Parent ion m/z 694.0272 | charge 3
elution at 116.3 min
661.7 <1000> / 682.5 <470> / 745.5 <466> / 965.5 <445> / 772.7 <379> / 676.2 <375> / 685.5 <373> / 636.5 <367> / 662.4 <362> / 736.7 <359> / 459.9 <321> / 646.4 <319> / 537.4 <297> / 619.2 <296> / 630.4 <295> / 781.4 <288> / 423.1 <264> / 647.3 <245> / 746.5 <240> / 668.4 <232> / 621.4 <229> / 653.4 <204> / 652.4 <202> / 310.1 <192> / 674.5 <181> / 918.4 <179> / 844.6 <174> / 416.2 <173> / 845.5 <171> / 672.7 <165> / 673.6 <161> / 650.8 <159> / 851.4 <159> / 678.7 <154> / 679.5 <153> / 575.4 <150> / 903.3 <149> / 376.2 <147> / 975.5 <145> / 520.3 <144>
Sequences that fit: {"[+229.1629]-IGFVVVSSSGHEDGFSAR": 0.99}
Calculated mass: 2079.0588 Da
Bond coverage: 9 of 17
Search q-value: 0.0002
Species: Homo sapiens
Neutral mass: 2079.060 Da
Order taken from the database: I1-V4, G14-R18
Fragment ions: y5 at 537.4; y6 at 652.4; y7 at 781.4; y8 at 918.4; y8^2 at 459.9; y9 at 975.5; y11^2 at 575.4; y12^2 at 619.2; y13^2 at 668.4; b4 at 646.4; b5 at 745.5; b6 at 844.6; b13^2 at 772.7; y5-NH3 at 520.3; b5 M+1 at 746.5

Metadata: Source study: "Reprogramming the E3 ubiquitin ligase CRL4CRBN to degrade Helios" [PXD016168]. The sample originates from Homo sapiens. Sample conditions: run type: fraction series; strain: Jurkat; material: cells; health: T-cell acute lymphoblastic leukemia cell line; time: 4 hours; tmt channels: vehicle (DMSO) x3, ALV1 1 µM, ALV2 1 µM; fraction: 14. Digest: trypsin. The spectra come from Orbitrap Fusion Lumos, and fragmentation was by CID. The fragment scans are low resolution (about ±0.5 m/z).